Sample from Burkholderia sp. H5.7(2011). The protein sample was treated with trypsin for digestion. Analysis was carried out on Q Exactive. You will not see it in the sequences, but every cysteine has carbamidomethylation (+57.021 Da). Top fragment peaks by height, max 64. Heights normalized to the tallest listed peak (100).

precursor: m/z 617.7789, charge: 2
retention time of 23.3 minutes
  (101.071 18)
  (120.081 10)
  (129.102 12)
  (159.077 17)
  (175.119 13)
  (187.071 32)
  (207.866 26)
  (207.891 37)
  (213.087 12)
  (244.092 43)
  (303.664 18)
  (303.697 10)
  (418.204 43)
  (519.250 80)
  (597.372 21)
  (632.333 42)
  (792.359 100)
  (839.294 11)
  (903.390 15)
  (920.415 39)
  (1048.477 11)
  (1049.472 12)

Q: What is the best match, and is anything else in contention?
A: GEGAQCLTGGER
Match confidence: 99%
Lower-ranked matches: none

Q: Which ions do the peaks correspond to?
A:
175.119,y1
418.204,y4
519.250,y5
632.333,y6
792.359,y7
920.415,y8
1048.477,y10
187.071,b2
244.092,b3
903.390,y8-NH3
159.077,a2
101.071,Q immonium
1049.472,y10+i

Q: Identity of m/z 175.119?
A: What appears at m/z 175.119 is y1, namely the last residue (R), charge 1+.

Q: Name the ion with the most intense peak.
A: The annotation at m/z 792.359 is y7, which stands for the last 7 residues (CLTGGER), charge 1+.

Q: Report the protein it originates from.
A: Acetaldehyde dehydrogenase 2 (acoD, A0AA88Z9Q3, Burkholderia cepacia), residues 363 to 374; number of other genes with the same peptide: 11.

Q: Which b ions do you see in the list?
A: b2 and b3.